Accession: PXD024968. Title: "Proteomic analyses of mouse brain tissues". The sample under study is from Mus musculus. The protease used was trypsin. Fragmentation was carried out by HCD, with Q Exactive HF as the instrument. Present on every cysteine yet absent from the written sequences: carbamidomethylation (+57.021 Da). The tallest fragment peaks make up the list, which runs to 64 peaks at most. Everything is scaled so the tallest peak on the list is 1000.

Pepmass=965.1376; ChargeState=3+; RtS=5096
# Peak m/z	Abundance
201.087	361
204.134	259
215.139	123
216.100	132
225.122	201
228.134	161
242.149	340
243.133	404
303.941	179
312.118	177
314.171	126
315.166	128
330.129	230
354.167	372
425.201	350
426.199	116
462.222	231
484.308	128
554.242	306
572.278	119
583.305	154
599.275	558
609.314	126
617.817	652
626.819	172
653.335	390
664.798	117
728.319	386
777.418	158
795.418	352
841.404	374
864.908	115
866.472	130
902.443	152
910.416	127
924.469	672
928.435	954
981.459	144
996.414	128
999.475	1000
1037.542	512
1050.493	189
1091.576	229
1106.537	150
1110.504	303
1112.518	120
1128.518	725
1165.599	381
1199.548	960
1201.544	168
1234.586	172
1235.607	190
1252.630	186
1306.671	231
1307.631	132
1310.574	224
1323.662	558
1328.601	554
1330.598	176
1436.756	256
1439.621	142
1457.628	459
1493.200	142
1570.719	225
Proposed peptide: [-17.0265]-QLEAEKLELQSALEEAEASLEHEEGK (very strong, 99%)
Elemental formula: C123H197N31O49
Bond coverage: 22 of 25
Protein match: Myosin-7 (Myh7, Q91Z83)
Measured neutral mass: 2892.391 Da
Peaks accounted for: y2 204.134; y4 462.222; y5 599.275; y6 728.319; y7 841.404; y8 928.435; y9 999.475; y10 1128.518; y11 1199.548; y12 1328.601; y12^2 664.798; y13 1457.628; y14 1570.719; y16^2 864.908; y20^2 1106.537; b2 225.122; b3 354.167; b4 425.201; b5 554.242; b7 795.418; b8 924.469; b9 1037.542; b10 1165.599; b10^2 583.305; b11 1252.630; b11^2 626.819; b12 1323.662; b13 1436.756; y3-H2O 315.166; y8-H2O 910.416; y9-H2O 981.459; y10-H2O 1110.504; y12-H2O 1310.574; y13-H2O 1439.621; b7-H2O 777.418; b11-NH3 1235.607; b11-H2O^2 617.817; b12-NH3 1306.671; b12-H2O^2 653.335; int. EA 201.087; int. LE-CO 215.139; int. LQ 242.149; int. LE 243.133; int. EAE-H2O 312.118; int. LEA 314.171; int. EAE 330.129; int. KLEL 484.308